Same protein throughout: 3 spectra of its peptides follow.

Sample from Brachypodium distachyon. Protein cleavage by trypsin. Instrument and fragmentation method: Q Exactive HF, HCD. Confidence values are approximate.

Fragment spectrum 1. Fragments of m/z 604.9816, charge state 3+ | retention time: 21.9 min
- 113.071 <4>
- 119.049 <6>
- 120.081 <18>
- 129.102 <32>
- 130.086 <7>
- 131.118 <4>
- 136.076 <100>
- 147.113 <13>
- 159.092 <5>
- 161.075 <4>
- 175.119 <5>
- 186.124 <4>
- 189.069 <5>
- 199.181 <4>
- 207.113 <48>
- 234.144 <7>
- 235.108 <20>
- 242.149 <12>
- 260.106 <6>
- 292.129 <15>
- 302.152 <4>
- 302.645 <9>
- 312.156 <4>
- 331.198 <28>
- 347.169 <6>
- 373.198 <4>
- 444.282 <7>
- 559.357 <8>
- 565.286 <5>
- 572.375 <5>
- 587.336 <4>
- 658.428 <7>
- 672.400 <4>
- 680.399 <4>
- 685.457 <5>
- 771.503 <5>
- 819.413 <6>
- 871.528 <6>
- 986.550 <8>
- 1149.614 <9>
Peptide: YAGMLQYDGELKLPSK - confident
Annotated peaks: {"y(1)": 147.11, "y(2)": 234.14, "y(3)": 331.20, "y(4)": 444.28, "y(5)": 572.38, "y(6)": 685.46, "y(8)": 871.53, "y(9)": 986.55, "y(10)": 1149.61, "b(2)": 235.11, "b(3)": 292.13, "y(1)-H2O": 129.10, "y(1)-NH3": 130.09, "a(2)": 207.11, "int GM-CO": 161.08, "int GM": 189.07, "int LQ": 242.15, "int AGM": 260.11, "int GML": 302.15, "Imm-Y": 136.08}

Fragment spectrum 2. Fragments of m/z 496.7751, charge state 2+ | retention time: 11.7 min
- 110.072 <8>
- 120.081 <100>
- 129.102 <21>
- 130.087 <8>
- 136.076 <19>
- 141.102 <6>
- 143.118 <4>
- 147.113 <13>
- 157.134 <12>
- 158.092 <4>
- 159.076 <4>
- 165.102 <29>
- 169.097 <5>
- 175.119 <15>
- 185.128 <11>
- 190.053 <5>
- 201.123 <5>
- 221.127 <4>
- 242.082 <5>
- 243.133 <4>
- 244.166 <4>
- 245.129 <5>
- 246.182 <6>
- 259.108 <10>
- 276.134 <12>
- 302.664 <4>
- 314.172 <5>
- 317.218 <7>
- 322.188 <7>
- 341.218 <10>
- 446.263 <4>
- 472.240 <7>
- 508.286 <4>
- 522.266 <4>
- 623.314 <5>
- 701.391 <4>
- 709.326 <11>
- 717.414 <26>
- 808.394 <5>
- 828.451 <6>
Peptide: FQSALEAVK - confident
Annotated peaks: {"y(1)": 147.11, "y(2)": 246.18, "y(3)": 317.22, "y(4)": 446.26, "y(7)": 717.41, "b(2)": 276.13, "y(1)-H2O": 129.10, "y(1)-NH3": 130.09, "y(8)-NH3": 828.45, "b(2)-NH3": 259.11, "int AL-CO": 157.13, "int SA": 159.08, "int AL": 185.13, "int LE": 243.13, "int ALE": 314.17, "Imm-F": 120.08}

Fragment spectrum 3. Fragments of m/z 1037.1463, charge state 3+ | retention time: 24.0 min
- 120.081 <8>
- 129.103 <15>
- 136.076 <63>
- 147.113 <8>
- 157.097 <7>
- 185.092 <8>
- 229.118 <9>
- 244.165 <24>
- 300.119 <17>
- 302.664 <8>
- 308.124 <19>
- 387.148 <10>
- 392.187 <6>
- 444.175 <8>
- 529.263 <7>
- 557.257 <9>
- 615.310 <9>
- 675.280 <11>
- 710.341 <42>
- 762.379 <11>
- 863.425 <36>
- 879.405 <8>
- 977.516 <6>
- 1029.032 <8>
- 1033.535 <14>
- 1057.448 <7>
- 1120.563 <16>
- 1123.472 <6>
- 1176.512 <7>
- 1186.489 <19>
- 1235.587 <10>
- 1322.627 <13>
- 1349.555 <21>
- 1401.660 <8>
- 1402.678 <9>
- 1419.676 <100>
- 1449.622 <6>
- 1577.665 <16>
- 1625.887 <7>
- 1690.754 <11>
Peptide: SGYFDETKEEYVEIPSDSGITFNEQPK - confident
Annotated peaks: {"y(1)": 147.11, "y(2)": 244.17, "y(5)": 615.31, "y(6)": 762.38, "y(7)": 863.43, "y(9)": 1033.54, "y(10)": 1120.56, "y(11)": 1235.59, "y(12)": 1322.63, "y(13)": 1419.68, "y(13)^2": 710.34, "y(24)^2": 1401.66, "b(3)": 308.12, "b(9)": 1057.45, "b(10)": 1186.49, "b(11)": 1349.56, "b(11)^2": 675.28, "b(13)": 1577.67, "b(14)": 1690.75, "y(1)-H2O": 129.10, "int PS-CO": 157.10, "int PS": 185.09, "int VE": 229.12, "int PSD": 300.12, "int PSDS": 387.15, "int PSDSG": 444.18, "int PSDSGI": 557.26, "Imm-F": 120.08, "Imm-Y": 136.08}

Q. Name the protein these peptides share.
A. phosphoglycerate mutase (2,3-diphosphoglycerate-independent) (LOC100835392, I1HST7).

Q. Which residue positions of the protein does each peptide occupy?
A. FQSALEAVK (237-245), YAGMLQYDGELKLPSK (315-330), SGYFDETKEEYVEIPSDSGITFNEQPK (374-400).

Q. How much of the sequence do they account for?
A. Sequence coverage: 52/559 residues, 9%.